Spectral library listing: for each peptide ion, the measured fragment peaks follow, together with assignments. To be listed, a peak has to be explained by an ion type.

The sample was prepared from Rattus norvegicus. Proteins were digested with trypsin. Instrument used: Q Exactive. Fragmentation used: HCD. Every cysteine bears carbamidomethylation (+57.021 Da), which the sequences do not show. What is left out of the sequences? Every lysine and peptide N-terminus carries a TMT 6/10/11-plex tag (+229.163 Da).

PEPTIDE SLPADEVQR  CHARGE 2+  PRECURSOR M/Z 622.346
(175.12,100) y1
(230.17,91) whole tag
(317.20,44) b1
(713.40,42) b5
(531.29,41) y4
(842.44,39) b6
(158.09,38) y1-NH3
(430.29,34) b2
(814.40,34) y7
(402.29,24) a2
(286.15,17) y2-NH3
(112.09,16) imm(R-NH3)
(402.25,14) y3
(102.06,13) imm(E)
(289.21,13) a1
(413.17,10) internal PADE
(927.48,5) y8
(101.07,5) imm(Q)
Probability: 0.99

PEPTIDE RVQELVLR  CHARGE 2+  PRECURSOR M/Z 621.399
(612.88,100) parent-NH3++
(175.12,73) y1
(230.17,66) whole tag
(725.41,14) b4-NH3
(428.27,13) b5++
(856.52,13) y7
(838.50,12) b5-NH3
(371.72,12) b4++
(926.60,11) a6
(158.09,11) y1-NH3
(477.80,10) b6++
(954.59,10) b6
(112.09,10) imm(R-NH3)
(500.36,10) y4
(102.06,6) imm(E)
(386.27,5) b1
(937.57,5) b6-NH3
(742.44,4) b4
(271.18,4) y2-NH3
(855.52,4) b5
(288.20,4) y2
Probability: 0.90

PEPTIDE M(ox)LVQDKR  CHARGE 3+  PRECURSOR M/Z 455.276
(433.94,100) parent-CH4SO+++
(266.69,97) y2++
(768.44,26) b5-CH4SO
(230.17,20) whole tag
(426.29,11) b2-CH4SO
(175.12,9) y1
(525.36,8) b3-CH4SO
(494.31,6) y6++
(377.21,3) b1
(437.77,3) y5++
(490.29,3) b2
(653.42,2) b4-CH4SO
(630.38,2) y3-NH3
(158.09,2) y1-NH3
(324.20,2) y3++
(112.09,2) imm(R-NH3)
(515.35,2) y2-NH3
(532.38,2) y2
(101.07,2) imm(Q)
(258.18,2) y2-NH3++
(758.44,2) y4-NH3
(429.25,2) y5-NH3++
Probability: 0.99

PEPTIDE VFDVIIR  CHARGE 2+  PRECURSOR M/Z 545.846
(175.12,100) y1
(591.33,98) b3
(500.36,80) y4
(230.17,69) whole tag
(690.40,64) b4
(803.48,36) b5
(271.18,27) y2-NH3
(762.45,25) y6
(329.24,22) b1
(301.24,16) a1
(158.09,15) y1-NH3
(476.31,9) b2
(120.08,8) imm(F)
(362.17,8) internal FDV
(288.20,8) y2
(213.16,7) internal VI
(916.56,5) b6
(475.26,4) internal FDVI
Probability: 0.99

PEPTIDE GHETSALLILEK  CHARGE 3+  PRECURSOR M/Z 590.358
(406.71,100) b6++
(397.70,97) b6-H2O++
(618.40,89) y3
(505.32,77) y2
(812.41,49) b6
(362.18,49) b5-H2O++
(376.28,45) y1
(463.25,44) b7++
(731.49,44) y4
(925.49,37) b7
(371.19,37) b5++
(1038.58,18) b8
(844.57,18) y5
(327.67,17) b4++
(230.17,15) whole tag
(741.37,12) b5
(424.25,11) b2
(553.29,10) b3
(199.18,10) internal LL-CO
(784.41,8) a6
(277.15,8) b3++
(897.50,7) a7
(487.31,7) y2-H2O
(318.67,7) b4-H2O++
(519.79,7) b8++
(654.34,6) b4
(227.18,6) internal LL
(794.40,6) b6-H2O
(723.36,4) b5-H2O
(454.24,3) b7-H2O++
(600.39,3) y3-H2O
(396.26,2) a2
(713.38,2) a5
(713.47,1) y4-H2O
(957.65,1) y6
(1010.58,1) a8
(212.63,1) b2++
Probability: 0.99

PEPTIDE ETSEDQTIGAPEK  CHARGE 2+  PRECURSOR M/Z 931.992
(602.37,100) y3
(791.36,85) b5
(230.17,79) whole tag
(376.27,67) y1
(730.43,58) y5
(359.21,52) b1
(919.42,46) b6
(1020.47,44) b7
(1190.57,41) b9
(843.51,19) y6
(460.26,17) b2
(673.41,17) y4
(1261.62,16) b10
(676.33,14) b4
(1002.46,14) b7-H2O
(1133.54,10) b8
Probability: 0.99